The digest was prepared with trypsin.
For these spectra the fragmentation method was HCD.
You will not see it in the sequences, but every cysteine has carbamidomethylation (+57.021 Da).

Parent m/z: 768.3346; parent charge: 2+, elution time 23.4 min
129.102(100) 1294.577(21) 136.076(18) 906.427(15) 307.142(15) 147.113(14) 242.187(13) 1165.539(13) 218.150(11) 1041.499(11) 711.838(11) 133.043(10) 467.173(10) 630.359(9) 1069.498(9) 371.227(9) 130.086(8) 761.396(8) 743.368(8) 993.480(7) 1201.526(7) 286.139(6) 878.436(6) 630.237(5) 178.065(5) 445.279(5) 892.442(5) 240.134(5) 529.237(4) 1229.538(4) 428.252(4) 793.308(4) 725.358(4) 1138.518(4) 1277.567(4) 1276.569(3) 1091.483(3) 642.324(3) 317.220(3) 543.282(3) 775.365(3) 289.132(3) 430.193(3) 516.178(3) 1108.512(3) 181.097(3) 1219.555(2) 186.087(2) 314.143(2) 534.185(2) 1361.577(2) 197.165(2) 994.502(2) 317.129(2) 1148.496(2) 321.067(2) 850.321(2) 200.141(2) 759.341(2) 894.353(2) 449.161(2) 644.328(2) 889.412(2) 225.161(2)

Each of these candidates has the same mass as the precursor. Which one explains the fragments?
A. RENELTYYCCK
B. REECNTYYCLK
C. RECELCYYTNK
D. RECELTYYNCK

Option A.

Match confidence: 99%
Peak identities: 129.102 -> y1-H2O, 130.086 -> y1-NH3, 133.043 -> immonium C(cam), 136.076 -> immonium Y, 147.113 -> y1, 289.132 -> y2-H2O, 307.142 -> y2, 449.161 -> y3-H2O, 467.173 -> y3, 529.237 -> b4, 630.237 -> y4, 642.324 -> b5, 725.358 -> b6-H2O, 743.368 -> b6, 759.341 -> parent-H2O++, 793.308 -> y5, 878.436 -> a7, 889.412 -> b7-NH3, 894.353 -> y6, 906.427 -> b7, 1041.499 -> a8, 1069.498 -> b8, 1201.526 -> a9, 1229.538 -> b9, 1361.577 -> y10-H2O